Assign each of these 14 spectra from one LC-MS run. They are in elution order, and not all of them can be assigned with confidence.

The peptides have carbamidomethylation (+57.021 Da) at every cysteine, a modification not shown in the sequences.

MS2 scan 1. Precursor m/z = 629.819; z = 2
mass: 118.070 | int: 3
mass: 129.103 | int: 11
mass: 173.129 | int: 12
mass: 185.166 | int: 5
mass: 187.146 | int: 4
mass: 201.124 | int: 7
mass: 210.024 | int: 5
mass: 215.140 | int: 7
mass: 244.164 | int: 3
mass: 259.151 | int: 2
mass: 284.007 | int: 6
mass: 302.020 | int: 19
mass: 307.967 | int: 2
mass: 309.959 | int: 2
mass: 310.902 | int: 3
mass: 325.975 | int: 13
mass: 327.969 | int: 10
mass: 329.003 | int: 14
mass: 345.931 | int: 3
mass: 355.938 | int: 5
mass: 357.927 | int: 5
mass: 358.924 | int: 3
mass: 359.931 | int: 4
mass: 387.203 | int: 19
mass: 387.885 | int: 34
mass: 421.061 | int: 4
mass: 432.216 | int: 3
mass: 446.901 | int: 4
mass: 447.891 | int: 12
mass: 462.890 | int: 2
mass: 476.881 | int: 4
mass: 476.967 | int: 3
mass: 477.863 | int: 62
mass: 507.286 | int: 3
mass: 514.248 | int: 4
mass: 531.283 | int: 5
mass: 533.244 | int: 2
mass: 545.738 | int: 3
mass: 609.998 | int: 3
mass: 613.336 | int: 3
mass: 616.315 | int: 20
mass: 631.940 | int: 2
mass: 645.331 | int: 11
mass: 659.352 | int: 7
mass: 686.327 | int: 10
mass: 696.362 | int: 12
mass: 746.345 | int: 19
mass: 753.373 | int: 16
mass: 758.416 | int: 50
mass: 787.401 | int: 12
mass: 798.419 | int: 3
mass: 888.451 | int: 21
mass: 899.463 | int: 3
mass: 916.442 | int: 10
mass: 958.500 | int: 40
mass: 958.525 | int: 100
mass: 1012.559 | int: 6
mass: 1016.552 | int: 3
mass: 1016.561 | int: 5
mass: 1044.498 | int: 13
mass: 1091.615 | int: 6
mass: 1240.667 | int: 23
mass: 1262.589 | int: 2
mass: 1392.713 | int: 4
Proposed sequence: TIQYHAQQNR (prob. 90%)
Peak labels: 187.15 [a2], 215.14 [b2], 514.25 [y8-NH3++], 616.32 [y5], 753.37 [y6], 916.44 [y7], 1044.50 [y8]

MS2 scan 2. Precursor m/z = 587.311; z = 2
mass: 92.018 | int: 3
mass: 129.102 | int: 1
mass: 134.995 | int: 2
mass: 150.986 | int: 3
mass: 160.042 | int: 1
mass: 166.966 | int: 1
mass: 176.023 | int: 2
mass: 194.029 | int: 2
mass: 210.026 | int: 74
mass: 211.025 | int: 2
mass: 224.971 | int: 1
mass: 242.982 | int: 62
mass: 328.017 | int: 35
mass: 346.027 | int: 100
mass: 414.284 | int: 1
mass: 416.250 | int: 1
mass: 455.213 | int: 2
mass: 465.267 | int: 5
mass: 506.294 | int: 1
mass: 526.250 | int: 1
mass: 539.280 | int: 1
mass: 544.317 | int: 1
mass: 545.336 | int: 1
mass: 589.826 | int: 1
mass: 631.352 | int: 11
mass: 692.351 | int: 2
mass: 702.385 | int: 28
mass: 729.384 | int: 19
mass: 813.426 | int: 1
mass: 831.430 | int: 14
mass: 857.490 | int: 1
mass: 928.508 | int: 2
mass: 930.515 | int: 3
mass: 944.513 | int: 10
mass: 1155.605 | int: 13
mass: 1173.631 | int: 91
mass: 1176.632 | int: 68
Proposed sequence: QTLEASQAVAR (prob. 65%) / QTIEASQAVAR (prob. 25%)
I/L variants: identical fragment masses.
Peak labels for the first candidate: 455.21 [b4-NH3], 526.25 [b5-NH3], 544.32 [y5], 631.35 [y6], 702.39 [y7], 813.43 [y8-H2O], 831.43 [y8], 944.51 [y9]

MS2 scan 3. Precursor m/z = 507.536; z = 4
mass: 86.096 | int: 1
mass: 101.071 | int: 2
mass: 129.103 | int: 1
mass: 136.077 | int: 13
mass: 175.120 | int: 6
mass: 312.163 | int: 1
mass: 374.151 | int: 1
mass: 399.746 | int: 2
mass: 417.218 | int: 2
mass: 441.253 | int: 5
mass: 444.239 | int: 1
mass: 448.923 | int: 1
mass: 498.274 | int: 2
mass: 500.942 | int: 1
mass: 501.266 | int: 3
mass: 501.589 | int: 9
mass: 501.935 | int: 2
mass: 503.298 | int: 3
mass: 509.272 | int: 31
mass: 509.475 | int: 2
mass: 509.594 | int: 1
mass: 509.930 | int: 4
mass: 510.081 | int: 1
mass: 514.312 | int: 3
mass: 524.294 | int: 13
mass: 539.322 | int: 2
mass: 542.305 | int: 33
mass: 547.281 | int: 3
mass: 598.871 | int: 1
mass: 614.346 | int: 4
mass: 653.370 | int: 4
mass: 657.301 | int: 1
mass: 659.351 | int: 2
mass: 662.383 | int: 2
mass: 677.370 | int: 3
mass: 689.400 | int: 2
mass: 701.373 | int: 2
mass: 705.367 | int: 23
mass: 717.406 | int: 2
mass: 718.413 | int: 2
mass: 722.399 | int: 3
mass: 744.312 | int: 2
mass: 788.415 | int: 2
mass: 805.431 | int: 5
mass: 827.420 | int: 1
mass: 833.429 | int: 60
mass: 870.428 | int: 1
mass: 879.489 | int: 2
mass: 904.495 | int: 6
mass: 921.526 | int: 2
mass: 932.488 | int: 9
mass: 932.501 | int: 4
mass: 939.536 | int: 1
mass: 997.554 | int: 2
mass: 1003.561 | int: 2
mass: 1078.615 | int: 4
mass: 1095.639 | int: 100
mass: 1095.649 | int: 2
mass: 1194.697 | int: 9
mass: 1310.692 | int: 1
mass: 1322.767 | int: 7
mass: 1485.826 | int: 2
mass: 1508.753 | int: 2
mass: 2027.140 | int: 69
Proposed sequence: RVGGATYQVPVEVRPSRR (prob. 90%)
Peak labels: 101.07 [imm. Q], 136.08 [imm. Y], 175.12 [y1], 417.22 [b8++], 441.25 [b5], 498.27 [y4-NH3], 514.31 [a6], 524.29 [b6-H2O], 539.32 [y9-H2O++], 542.31 [b6], 653.37 [y11-NH3++], 677.37 [a7], 705.37 [b7], 805.43 [a8], 833.43 [b8], 904.50 [a9], 932.50 [b9], 1078.62 [y9-NH3], 1095.64 [y9], 1194.70 [y10], 1322.77 [y11], 1485.83 [y12], 2027.14 [p]

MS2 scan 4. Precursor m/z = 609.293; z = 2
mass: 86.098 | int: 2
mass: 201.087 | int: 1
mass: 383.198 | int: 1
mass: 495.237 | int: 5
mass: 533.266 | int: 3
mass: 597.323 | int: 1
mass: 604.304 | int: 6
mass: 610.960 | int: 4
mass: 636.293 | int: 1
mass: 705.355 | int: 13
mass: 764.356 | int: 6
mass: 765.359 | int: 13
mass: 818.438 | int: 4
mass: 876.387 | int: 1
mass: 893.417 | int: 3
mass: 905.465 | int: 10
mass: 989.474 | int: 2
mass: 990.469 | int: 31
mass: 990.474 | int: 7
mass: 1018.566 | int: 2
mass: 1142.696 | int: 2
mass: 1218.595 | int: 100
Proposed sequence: IDPQGACIGMR (prob. 90%)
Peak labels: 86.10 [imm. L/I], 495.24 [y9++], 636.29 [y5], 764.36 [y7], 989.47 [y9]

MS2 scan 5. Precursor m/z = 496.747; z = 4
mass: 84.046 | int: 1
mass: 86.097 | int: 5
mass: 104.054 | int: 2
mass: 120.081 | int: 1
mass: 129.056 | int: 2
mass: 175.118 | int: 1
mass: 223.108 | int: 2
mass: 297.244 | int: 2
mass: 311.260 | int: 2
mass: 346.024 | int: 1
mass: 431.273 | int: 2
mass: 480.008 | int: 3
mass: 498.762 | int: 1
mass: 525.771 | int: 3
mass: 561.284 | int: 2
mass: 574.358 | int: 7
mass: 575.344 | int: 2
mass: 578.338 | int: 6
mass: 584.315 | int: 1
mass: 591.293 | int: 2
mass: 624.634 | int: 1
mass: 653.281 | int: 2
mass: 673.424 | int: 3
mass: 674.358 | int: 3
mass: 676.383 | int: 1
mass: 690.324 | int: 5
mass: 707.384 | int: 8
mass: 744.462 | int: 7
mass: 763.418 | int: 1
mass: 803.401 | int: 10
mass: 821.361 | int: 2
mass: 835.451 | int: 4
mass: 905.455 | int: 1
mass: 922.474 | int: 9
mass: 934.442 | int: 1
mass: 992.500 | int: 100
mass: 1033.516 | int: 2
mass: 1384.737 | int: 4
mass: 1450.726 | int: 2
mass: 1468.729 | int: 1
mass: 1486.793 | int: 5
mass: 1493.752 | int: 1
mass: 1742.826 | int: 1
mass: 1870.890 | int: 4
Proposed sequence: LQRFEEMQSQEFQKR (prob. 99%)
Peak labels: 84.05 [imm. E-H2O], 86.10 [imm. L/I], 104.05 [imm. M], 120.08 [imm. F], 175.12 [y1], 431.27 [y3], 525.77 [y8++], 578.34 [y4], 591.29 [y9++], 674.36 [b5], 707.38 [y5], 803.40 [b6], 835.45 [y6], 905.46 [y7-NH3], 922.47 [y7], 934.44 [b7], 1033.52 [y8-NH3], 1742.83 [y13], 1870.89 [y14]

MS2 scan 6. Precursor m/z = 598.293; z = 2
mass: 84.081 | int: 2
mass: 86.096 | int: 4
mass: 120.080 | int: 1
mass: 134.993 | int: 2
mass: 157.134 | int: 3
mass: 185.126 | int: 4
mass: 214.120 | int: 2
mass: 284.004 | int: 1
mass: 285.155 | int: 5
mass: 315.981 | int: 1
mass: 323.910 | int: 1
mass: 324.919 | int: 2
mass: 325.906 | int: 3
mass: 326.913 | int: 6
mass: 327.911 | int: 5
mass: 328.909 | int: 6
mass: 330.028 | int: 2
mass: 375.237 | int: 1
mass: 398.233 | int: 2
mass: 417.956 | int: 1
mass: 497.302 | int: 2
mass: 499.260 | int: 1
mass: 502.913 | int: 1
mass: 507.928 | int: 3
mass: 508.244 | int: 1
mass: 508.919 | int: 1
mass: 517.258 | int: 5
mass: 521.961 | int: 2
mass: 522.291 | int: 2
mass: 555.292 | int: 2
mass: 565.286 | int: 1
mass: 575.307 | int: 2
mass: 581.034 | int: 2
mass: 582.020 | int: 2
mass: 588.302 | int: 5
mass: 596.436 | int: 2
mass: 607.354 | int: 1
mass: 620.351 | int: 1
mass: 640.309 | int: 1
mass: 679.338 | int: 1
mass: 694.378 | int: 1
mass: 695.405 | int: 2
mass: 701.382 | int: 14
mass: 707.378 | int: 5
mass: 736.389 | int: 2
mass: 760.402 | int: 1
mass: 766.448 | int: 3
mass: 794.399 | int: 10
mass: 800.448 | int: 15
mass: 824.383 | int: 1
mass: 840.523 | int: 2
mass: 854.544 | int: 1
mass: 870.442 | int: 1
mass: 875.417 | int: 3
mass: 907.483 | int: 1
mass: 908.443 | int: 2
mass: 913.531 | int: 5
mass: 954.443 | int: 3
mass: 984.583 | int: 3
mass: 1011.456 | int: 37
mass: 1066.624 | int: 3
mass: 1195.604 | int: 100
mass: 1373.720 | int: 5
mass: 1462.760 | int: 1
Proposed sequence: AIGCSGFQDLK (prob. 90%)
Peak labels: 84.08 [imm. K-NH3], 86.10 [imm. L/I], 120.08 [imm. F], 157.13 [a2], 185.13 [b2], 707.38 [y6], 794.40 [y7], 954.44 [y8], 1011.46 [y9]

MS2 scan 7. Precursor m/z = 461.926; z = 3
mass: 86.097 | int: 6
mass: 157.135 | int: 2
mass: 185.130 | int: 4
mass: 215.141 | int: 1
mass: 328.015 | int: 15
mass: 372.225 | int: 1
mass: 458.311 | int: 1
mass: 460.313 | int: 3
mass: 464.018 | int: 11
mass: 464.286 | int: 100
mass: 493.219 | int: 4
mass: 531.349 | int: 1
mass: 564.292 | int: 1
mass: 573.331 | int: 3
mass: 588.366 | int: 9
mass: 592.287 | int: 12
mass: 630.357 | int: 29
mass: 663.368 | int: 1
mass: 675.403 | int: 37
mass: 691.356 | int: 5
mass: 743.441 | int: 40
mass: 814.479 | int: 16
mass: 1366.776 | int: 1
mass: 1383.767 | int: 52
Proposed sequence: EIMHVVSGALTVK (prob. 90%)
Peak labels: 86.10 [imm. L/I], 215.14 [a2], 460.31 [y4], 493.22 [b4-H2O], 531.35 [y5], 588.37 [y6], 592.29 [b5-H2O], 675.40 [y7], 691.36 [b6-H2O], 1383.77 [p]

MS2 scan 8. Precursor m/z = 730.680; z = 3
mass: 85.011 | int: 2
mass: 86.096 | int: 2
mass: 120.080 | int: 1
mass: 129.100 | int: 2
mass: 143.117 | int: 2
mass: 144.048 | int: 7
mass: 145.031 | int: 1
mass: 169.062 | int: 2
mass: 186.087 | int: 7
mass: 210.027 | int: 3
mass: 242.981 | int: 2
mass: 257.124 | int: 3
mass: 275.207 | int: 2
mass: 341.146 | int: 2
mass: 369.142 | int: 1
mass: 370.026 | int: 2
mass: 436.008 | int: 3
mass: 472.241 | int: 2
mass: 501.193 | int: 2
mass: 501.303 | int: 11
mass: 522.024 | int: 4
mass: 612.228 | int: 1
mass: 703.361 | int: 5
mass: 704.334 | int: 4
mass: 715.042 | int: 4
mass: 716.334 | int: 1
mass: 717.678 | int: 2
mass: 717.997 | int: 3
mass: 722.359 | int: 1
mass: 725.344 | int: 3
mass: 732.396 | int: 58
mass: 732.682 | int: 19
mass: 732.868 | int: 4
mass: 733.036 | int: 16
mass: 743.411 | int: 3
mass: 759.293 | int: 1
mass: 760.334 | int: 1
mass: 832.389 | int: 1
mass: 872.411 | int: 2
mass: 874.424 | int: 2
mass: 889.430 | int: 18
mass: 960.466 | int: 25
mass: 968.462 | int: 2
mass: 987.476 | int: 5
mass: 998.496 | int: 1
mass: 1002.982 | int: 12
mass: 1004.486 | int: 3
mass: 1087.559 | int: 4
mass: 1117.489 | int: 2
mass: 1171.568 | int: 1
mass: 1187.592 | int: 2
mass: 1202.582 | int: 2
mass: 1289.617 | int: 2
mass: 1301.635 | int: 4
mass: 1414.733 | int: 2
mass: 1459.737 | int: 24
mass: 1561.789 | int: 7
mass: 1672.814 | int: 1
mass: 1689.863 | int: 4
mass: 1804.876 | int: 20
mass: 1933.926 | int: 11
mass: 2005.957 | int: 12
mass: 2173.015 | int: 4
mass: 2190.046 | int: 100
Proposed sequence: ANAEDQFLNNLAGESDPEKK (prob. 99%)
Peak labels: 86.10 [imm. L/I], 120.08 [imm. F], 169.06 [b2-NH3], 186.09 [b2], 257.12 [b3], 275.21 [y2], 369.14 [b4-NH3], 501.19 [b5], 501.30 [y4], 612.23 [b6-NH3], 703.36 [y6], 759.29 [b7-NH3], 832.39 [y7], 872.41 [y8-NH3], 889.43 [y8], 960.47 [y9], 1002.98 [y18++], 1117.49 [b10], 1187.59 [y11], 1301.64 [b12], 1414.73 [y13], 1561.79 [y14], 1672.81 [y15-NH3], 1689.86 [y15], 1804.88 [y16], 1933.93 [y17], 2190.05 [p]

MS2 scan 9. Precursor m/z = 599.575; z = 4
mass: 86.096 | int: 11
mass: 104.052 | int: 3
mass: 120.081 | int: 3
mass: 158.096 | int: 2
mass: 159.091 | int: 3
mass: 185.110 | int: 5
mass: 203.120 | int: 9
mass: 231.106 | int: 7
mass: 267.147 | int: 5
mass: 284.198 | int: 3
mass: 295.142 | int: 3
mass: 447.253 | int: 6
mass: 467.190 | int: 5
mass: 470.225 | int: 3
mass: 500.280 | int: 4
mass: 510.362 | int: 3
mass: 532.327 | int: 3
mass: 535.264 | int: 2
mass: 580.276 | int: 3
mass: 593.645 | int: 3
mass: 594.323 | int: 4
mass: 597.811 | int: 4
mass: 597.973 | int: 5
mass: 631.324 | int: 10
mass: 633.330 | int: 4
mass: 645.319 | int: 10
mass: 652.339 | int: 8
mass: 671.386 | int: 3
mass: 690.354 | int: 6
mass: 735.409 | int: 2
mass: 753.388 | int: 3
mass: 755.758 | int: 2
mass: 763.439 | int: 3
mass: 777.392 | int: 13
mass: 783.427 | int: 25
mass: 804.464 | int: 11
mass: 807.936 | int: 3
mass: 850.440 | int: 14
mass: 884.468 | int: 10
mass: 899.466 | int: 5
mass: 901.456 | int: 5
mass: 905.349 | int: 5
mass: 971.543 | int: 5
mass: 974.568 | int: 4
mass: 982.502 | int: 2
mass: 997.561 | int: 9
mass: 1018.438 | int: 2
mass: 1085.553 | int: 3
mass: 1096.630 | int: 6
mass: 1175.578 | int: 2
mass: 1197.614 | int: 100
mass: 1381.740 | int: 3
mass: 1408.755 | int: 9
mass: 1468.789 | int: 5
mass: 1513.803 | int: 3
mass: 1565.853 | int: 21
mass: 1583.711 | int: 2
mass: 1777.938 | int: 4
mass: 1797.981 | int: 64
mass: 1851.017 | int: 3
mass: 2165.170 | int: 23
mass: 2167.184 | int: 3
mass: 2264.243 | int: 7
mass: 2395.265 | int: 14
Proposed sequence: MVGGVTPGKGGTEHLGLPVFNTVK (prob. 90%)
Peak labels: 86.10 [imm. L/I], 104.05 [imm. M], 120.08 [imm. F], 203.12 [a2], 804.46 [y7], 884.47 [b10], 974.57 [y9], 1851.02 [y18], 2165.17 [y22], 2264.24 [y23]

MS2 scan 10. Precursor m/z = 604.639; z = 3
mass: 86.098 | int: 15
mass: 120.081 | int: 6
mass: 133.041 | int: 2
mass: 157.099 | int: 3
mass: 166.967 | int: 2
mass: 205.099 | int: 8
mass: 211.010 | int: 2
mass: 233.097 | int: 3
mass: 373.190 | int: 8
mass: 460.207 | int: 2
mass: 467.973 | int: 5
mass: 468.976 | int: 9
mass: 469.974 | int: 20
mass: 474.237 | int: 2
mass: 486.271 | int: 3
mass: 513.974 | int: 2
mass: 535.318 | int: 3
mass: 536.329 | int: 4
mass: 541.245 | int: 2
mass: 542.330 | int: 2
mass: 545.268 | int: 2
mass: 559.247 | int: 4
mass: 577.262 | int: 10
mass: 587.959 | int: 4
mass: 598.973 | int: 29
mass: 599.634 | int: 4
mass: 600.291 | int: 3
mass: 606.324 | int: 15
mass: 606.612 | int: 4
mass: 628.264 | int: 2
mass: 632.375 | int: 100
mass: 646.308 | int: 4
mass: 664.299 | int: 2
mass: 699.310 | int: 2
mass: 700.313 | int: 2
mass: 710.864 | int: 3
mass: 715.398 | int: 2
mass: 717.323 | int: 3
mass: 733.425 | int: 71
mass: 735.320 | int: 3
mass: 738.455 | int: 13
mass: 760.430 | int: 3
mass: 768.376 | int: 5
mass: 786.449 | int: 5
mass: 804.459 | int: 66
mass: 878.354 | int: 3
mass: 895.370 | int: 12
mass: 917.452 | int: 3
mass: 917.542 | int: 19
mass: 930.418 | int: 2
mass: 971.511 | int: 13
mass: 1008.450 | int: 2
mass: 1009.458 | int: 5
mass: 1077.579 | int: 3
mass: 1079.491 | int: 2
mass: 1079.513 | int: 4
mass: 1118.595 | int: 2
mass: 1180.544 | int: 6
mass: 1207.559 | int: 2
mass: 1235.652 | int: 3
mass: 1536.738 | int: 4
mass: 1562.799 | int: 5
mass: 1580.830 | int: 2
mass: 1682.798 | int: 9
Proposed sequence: TMGSTVSACLATPFQIK (prob. 99%)
Peak labels: 86.10 [imm. L/I], 120.08 [imm. F], 205.10 [a2], 233.10 [b2], 373.19 [internal PFQ], 474.24 [internal TPFQ], 486.27 [internal PFQI], 535.32 [y4], 559.25 [b6-H2O], 577.26 [b6], 598.97 [p-NH3+++], 632.38 [y5], 664.30 [b7], 717.32 [b8-H2O], 733.43 [y6], 735.32 [b8], 786.45 [y7-H2O], 804.46 [y7], 895.37 [b9], 917.54 [y8], 1008.45 [b10], 1077.58 [y9], 1079.49 [b11], 1180.54 [b12], 1235.65 [y11], 1562.80 [y15-NH3]

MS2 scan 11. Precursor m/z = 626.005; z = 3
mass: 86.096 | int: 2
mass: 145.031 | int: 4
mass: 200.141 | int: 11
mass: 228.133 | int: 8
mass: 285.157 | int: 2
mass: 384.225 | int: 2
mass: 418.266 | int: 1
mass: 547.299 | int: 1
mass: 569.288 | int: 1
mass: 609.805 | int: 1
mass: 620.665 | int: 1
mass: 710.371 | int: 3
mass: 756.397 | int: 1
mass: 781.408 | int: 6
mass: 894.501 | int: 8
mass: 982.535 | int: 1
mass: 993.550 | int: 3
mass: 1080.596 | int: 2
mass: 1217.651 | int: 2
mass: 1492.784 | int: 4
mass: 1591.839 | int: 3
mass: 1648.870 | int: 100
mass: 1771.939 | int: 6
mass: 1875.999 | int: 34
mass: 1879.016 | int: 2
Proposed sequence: NLGVGFAHSVIAYEASLK (prob. 99%)
Peak labels: 86.10 [imm. L/I], 200.14 [a2], 228.13 [b2], 285.16 [b3], 384.23 [b4], 418.27 [y4], 547.30 [y5], 710.37 [y6], 756.40 [b15-H2O++], 781.41 [y7], 894.50 [y8], 993.55 [y9], 1080.60 [y10], 1217.65 [y11], 1492.78 [y14], 1591.84 [y15], 1648.87 [y16], 1876.00 [p]

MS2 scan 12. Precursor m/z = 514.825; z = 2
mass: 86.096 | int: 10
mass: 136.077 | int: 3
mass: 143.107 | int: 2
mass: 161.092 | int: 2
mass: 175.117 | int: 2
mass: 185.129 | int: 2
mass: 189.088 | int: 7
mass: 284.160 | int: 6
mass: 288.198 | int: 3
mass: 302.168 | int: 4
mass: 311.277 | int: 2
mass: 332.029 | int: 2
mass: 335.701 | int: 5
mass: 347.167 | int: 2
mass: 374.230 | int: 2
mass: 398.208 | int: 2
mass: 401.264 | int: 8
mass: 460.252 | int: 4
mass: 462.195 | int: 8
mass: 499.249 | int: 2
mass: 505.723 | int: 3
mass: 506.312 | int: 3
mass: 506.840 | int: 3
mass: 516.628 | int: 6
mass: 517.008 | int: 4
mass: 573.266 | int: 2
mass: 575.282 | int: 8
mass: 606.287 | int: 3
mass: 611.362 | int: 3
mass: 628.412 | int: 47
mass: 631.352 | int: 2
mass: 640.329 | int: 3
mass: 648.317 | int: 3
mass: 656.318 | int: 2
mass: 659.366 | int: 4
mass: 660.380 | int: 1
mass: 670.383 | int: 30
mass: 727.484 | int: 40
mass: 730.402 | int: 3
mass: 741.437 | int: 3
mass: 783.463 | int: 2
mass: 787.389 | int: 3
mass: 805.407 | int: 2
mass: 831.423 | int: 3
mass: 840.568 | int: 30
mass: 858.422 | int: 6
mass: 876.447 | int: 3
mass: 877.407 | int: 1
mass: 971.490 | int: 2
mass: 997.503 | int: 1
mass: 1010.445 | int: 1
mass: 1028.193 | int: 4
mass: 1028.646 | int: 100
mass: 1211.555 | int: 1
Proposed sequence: STLVNLLLR (prob. 50%) / STLVNIIIR (prob. 50%)
I/L variants: identical fragment masses.
Peak labels for the first candidate: 86.10 [imm. L/I], 161.09 [a2], 175.12 [y1], 189.09 [b2], 284.16 [b3-H2O], 288.20 [y2], 302.17 [b3], 506.31 [p-NH3++], 628.41 [y5], 727.48 [y6], 741.44 [b7], 840.57 [y7], 1028.65 [p]

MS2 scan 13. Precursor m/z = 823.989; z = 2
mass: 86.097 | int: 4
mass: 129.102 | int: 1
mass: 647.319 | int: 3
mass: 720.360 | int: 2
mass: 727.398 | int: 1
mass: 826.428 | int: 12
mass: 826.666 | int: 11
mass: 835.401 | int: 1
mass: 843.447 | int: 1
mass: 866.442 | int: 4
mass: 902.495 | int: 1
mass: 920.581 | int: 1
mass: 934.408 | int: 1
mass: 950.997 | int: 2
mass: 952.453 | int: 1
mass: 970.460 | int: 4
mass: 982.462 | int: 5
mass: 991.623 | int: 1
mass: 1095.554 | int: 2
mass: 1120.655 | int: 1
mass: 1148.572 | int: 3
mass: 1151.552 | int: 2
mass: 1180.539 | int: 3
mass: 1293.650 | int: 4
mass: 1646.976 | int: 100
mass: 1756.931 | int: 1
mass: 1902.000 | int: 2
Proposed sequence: LIDGKEAVTFLVTIK (prob. 60%)
Peak labels: 86.10 [imm. L/I], 129.10 [y1-H2O], 727.40 [b7], 920.58 [y8], 991.62 [y9], 1120.66 [y10], 1646.98 [p]

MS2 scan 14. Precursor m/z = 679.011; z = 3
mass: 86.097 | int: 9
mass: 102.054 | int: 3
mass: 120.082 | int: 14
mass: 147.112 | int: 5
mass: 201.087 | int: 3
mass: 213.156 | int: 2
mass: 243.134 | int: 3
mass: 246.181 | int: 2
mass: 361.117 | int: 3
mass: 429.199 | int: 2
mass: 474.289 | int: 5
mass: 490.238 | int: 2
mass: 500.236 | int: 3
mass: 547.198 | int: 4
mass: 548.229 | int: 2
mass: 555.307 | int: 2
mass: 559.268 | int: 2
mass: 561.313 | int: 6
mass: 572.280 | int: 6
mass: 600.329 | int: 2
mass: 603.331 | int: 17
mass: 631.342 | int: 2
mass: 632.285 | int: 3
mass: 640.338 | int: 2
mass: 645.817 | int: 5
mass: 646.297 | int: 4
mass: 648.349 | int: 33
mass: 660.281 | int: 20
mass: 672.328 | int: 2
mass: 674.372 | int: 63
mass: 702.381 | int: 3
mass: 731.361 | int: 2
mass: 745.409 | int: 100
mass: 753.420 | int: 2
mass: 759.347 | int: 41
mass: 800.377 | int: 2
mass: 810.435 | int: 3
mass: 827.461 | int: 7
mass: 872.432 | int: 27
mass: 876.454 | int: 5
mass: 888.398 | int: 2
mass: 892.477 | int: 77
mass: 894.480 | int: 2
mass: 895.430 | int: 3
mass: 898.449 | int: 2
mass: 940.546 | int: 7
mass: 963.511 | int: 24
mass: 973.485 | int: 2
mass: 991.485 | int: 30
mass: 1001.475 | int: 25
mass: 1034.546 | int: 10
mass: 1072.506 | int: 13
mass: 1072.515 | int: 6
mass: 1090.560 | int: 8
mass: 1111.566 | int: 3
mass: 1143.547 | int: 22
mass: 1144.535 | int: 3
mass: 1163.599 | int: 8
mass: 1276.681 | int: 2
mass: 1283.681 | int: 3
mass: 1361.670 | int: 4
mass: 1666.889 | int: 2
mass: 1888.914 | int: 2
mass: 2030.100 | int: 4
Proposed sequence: AECWIVLEAAFAAEEVVK (prob. 99%)
Peak labels: 86.10 [imm. L/I], 102.05 [imm. E], 120.08 [imm. F], 147.11 [y1], 201.09 [b2], 243.13 [internal LE], 246.18 [y2], 361.12 [b3], 429.20 [internal AEEV], 474.29 [y4], 547.20 [b4], 559.27 [internal CWIV], 603.33 [y5], 632.29 [a5], 660.28 [b5], 674.37 [y6], 745.41 [y7], 759.35 [b6], 872.43 [b7], 892.48 [y8], 963.51 [y9], 973.49 [y17-H2O++], 1001.48 [b8], 1034.55 [y10], 1072.52 [b9], 1143.55 [b10], 1163.60 [y11], 1276.68 [y12], 1361.67 [b12], 1888.91 [b17]

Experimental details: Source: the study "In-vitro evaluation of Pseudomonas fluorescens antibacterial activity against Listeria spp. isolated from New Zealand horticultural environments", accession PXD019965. Sample source (organism): Pseudomonas fluorescens. Pseudomonas fluorescens isolates from an apple packhouse that inhibit Listeria on solid media were profiled by whole-cell lysate proteomics to compare secretion system proteins, especially the type VI secretion system, among strains. Four strains were analysed. Recorded for this sample: material: cells; medium: BHI broth; time: 24 h growth; extract: whole-cell lysate, tryptic digest. Protease: trypsin. Spectrometer: TripleTOF 6600.